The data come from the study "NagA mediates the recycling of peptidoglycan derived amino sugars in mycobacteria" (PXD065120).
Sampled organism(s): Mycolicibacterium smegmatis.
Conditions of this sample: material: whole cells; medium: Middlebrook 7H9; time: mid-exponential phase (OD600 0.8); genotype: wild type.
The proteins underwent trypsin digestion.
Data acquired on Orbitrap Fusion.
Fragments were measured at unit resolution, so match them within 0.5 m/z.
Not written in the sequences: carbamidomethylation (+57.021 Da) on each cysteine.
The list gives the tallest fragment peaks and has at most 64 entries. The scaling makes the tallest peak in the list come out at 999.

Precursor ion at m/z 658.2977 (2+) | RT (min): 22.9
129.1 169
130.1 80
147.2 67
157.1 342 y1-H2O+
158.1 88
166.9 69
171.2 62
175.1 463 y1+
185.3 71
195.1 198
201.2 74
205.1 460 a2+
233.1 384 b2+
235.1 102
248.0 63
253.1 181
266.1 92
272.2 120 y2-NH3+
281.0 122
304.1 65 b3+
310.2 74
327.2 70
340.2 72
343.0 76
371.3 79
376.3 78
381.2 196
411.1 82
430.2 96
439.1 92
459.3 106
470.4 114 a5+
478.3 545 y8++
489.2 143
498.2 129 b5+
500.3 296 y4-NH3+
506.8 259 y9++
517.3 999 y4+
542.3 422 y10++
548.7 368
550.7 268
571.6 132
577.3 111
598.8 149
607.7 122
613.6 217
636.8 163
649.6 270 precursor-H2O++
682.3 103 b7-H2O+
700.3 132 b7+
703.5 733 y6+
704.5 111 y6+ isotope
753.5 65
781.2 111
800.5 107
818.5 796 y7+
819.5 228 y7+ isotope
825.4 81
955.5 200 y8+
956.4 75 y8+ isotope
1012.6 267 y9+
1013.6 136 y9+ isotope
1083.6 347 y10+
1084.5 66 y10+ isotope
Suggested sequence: TMAGHDSVPMNR
P(correct): 0.99
Other contenders: n/a
Modified residues: none; Chemical formula: C52H86N18O18S2; Precursor mass error: -0.0 ppm; From protein: N-carbamoyl-L-amino acid amidohydrolase (MSMEG_0819, A0QQN5)